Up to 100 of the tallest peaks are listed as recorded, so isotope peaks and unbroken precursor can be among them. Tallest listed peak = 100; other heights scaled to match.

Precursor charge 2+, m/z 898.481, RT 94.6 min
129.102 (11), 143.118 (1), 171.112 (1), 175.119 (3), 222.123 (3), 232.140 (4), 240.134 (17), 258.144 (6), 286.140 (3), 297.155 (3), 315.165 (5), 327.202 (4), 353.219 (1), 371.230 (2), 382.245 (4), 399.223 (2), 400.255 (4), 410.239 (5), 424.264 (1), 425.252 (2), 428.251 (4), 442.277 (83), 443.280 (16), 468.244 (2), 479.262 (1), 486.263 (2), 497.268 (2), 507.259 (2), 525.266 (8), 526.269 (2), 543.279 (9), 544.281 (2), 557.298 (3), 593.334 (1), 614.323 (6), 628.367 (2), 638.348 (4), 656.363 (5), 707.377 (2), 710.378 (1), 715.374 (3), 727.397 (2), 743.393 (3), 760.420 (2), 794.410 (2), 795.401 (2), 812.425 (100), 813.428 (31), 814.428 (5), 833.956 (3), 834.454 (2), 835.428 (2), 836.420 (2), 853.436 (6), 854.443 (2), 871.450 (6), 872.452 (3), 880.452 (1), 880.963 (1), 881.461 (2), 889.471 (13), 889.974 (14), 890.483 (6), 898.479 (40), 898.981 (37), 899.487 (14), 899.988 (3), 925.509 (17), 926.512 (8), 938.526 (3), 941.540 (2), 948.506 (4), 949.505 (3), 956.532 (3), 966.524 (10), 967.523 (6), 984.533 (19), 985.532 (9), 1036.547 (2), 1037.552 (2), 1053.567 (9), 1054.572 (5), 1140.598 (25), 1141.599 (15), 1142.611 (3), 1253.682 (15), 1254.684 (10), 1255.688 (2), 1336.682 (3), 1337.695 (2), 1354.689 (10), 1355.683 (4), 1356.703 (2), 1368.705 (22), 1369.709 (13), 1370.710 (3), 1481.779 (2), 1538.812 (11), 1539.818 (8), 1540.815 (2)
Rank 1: EKGIDLSQIPTGDPLGR
Confidence: 99%
PTMs: none; Formula: C77H130N22O27; Monoisotopic mass: 1794.9476 Da; Backbone bonds with an ion: 15 of 16; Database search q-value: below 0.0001; Protein match: Dihydrolipoyllysine-residue succinyltransferase component of 2-oxoglutarate dehydrogenase complex (BATR1942_08350, A0ABM5LXY8); Species: Bacillus atrophaeus
Annotated peaks:
143.118 → internal-GI-CO
171.112 → internal-GI
175.119 → y_1
232.140 → y_2
240.134 → b_2-H2O
258.144 → b_2
286.140 → internal-GID
297.155 → b_3-H2O
315.165 → b_3
399.223 → internal-GIDL
400.255 → a_4
410.239 → b_4-H2O
424.264 → y_4-H2O
425.252 → y_4-NH3
428.251 → b_4
442.277 → y_4
443.280 → y_4 13C
525.266 → b_5-H2O
526.269 → b_5-H2O 13C
543.279 → b_5
544.281 → b_5 13C
557.298 → y_5
614.323 → y_6
628.367 → a_6
638.348 → b_6-H2O
656.363 → b_6
715.374 → y_7
743.393 → b_7
794.410 → y_8-H2O
795.401 → y_8-NH3
812.425 → y_8
813.428 → y_8 13C
814.428 → y_8 13C2
833.956 → y_16++
834.454 → y_16++ 13C
853.436 → b_8-H2O
854.443 → b_8-H2O 13C
871.450 → b_8
872.452 → b_8 13C
889.471 → parent-H2O++
889.974 → parent-H2O++ 13C
890.483 → parent-H2O++ 13C2
898.479 → parent++
898.981 → parent++ 13C
899.487 → parent++ 13C2
899.988 → parent++ 13C3
925.509 → y_9
926.512 → y_9 13C
966.524 → b_9-H2O
967.523 → b_9-H2O 13C
984.533 → b_9
985.532 → b_9 13C
1036.547 → y_10-NH3
1037.552 → y_10-NH3 13C
1053.567 → y_10
1054.572 → y_10 13C
1140.598 → y_11
1141.599 → y_11 13C
1142.611 → y_11 13C2
1253.682 → y_12
1254.684 → y_12 13C
1255.688 → y_12 13C2
1336.682 → b_13-H2O
1337.695 → b_13-H2O 13C
1354.689 → b_13
1355.683 → b_13 13C
1368.705 → y_13
1369.709 → y_13 13C
1370.710 → y_13 13C2
1481.779 → y_14
1538.812 → y_15
1539.818 → y_15 13C
1540.815 → y_15 13C2

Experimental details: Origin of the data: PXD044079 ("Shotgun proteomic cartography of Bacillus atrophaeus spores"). The biological material was derived from Bacillus atrophaeus ATCC 9372. Shotgun proteomics was used to catalogue the proteome of Bacillus atrophaeus spores, a biological indicator used to test decontamination procedures. Four spore protein samples were analysed. Sample conditions: strain: ATCC 9372; material: spores; extract: SDS-PAGE single band, trypsin digest. Digestion enzyme: trypsin. The measurements were made on Q Exactive HF.